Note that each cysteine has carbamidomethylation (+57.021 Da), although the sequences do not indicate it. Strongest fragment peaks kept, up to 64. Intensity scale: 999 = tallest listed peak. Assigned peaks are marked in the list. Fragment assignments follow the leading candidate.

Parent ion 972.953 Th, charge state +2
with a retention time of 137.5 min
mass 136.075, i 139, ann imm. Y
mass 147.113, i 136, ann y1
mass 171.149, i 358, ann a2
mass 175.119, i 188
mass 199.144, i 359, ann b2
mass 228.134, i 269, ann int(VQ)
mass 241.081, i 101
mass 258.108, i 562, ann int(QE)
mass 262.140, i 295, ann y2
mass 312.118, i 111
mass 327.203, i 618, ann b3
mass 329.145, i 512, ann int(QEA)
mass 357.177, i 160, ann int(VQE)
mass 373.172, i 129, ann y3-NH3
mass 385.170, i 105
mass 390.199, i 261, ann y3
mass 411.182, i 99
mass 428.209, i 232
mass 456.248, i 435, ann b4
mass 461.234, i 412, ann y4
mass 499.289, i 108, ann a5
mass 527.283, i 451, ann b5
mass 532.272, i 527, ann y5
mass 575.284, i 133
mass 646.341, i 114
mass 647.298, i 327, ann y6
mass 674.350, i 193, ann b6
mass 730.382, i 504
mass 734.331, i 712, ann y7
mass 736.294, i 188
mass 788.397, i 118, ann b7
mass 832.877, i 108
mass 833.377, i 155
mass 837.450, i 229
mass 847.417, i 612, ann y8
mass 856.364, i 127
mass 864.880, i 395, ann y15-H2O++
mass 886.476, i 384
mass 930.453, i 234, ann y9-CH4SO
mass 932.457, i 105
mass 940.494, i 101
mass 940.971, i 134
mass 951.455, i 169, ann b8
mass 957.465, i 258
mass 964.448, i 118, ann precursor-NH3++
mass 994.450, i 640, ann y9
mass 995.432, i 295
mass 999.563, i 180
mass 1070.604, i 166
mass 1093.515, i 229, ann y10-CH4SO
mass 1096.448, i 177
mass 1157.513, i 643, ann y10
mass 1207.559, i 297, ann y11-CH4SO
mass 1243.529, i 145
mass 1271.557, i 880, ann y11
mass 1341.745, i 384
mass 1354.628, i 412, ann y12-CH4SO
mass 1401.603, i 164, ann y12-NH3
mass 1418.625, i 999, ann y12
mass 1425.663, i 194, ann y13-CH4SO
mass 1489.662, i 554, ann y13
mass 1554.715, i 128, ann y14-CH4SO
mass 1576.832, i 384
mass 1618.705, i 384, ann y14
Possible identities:
- VVQEAFNYM(+15.99)LSDAAQDK - very high, 99%
Modifications: oxidation on M9; Calculated mass: 1943.8935 Da; Bond coverage: 15 of 16; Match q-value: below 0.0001

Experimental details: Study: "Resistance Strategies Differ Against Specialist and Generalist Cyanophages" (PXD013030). The proteins were cleaved with trypsin. The peptide ions were fragmented by HCD; the mass spectrometer was Q Exactive.